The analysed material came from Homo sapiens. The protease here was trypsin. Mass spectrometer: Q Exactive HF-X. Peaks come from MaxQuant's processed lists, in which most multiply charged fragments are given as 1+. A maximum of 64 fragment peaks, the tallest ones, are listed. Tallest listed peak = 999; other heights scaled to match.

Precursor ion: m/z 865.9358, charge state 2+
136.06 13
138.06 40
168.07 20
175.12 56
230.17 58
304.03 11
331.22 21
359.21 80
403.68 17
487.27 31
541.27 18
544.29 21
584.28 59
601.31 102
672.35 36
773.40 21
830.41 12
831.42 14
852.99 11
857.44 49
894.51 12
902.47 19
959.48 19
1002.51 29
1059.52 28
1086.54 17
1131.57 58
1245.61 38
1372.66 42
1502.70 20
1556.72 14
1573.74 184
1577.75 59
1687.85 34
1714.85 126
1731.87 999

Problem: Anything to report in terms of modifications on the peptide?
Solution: Yes. On the peptide: a TMT 6/10/11-plex tag on the N-terminus.

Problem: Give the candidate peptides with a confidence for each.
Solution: [+229.1629]-EQGQTQTQPGSGQR
Estimated probability: 99%

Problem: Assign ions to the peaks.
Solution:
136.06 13 ?
138.06 40 ?
168.07 20 ?
175.12 56 y1
230.17 58 intact tag
304.03 11 ?
331.22 21 a1
359.21 80 b1
403.68 17 ?
487.27 31 b2
541.27 18 ?
544.29 21 b3
584.28 59 y6-NH3
601.31 102 y6
672.35 36 b4
773.40 21 b5
830.41 12 y8
831.42 14 ?
852.99 11 ?
857.44 49 ?
894.51 12 ?
902.47 19 ?
959.48 19 ?
1002.51 29 b7
1059.52 28 y10
1086.54 17 ?
1131.57 58 ?
1245.61 38 ?
1372.66 42 y13
1502.70 20 ?
1556.72 14 ?
1573.74 184 ?
1577.75 59 ?
1687.85 34 ?
1714.85 126 ?
1731.87 999 ?

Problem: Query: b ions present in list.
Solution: b1, b2, b3, b4, b5 and b7.

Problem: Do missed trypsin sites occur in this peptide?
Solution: Count: 0.